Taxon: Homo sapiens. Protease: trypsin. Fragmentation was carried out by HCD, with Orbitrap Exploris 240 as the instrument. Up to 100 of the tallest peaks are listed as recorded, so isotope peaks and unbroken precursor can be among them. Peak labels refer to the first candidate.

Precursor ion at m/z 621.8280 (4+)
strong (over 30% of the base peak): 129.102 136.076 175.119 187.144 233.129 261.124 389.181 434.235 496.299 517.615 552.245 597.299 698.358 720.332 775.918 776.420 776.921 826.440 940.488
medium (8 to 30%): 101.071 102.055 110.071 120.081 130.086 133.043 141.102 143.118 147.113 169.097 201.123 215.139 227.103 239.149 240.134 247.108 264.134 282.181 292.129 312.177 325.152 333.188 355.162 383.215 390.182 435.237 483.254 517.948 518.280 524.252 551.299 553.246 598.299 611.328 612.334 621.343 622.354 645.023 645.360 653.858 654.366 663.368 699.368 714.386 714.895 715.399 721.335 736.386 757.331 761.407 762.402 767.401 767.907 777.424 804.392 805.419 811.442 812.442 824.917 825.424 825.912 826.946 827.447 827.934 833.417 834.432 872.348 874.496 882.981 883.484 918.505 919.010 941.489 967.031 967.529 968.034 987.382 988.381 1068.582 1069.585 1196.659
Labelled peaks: y1 175.119; y2 312.177; y3 383.215; y4 496.299; y5 611.328; y6 698.358; y7 811.442; y8 940.488; y9 1068.582; y10 1196.659; y13++ 775.918; y13+++ 517.615; y14++ 826.440; y14+++ 551.299; y15++ 882.981; y16++ 918.505; y17++ 967.031; y17+++ 645.023; b2 261.124; b3 389.181; b4 552.245; b6 720.332; b7 833.417; y11-H2O++ 653.858; y11-NH3++ 654.366; y13-NH3++ 767.401; a2 233.129; a4 524.252; a7 805.419; internal PA-CO 141.102; internal PA 169.097; internal LT-CO 187.144; internal LS 201.123; internal LT 215.139; internal PE 227.103; internal YQ-CO 264.134; internal PAL 282.181; internal YQ 292.129; internal PEQ 355.162; internal PEQK 483.254; imm(Q) 101.071; imm(E) 102.055; imm(H) 110.071; imm(Y) 136.076; b3 isotope 390.182; y13+++ isotope 517.948; y13+++ 2nd isotope 518.280; b4 isotope 553.246; y5 isotope 612.334; y17+++ isotope 645.360; y6 isotope 699.368; b6 isotope 721.335; y13-NH3++ isotope 767.907; y13++ isotope 776.420; y13++ 2nd isotope 776.921; y13++ 3rd isotope 777.424; y7 isotope 812.442; y14++ isotope 826.946; y14++ 2nd isotope 827.447; y15++ isotope 883.484; y16++ isotope 919.010; y8 isotope 941.489; y17++ isotope 967.529; y17++ 2nd isotope 968.034; y9 isotope 1069.585
Ranking:
1. PYQYPALTPEQKKELSDIAHR, 0.99
Modified residues: none | Molecular formula: C112H174N30O34 | Theoretical neutral mass: 2483.2809 Da | Precursor mass error: +0.8 ppm | Share of listed intensity explained: 73% | Bonds covered: 17 of 20 | Protein match: Fructose-bisphosphate aldolase A (ALDOA, P04075) | Protein's organism: Homo sapiens | Measured neutral mass: 2483.283 Da | Residues the ladder does not order: P1-Y2, P9-Q11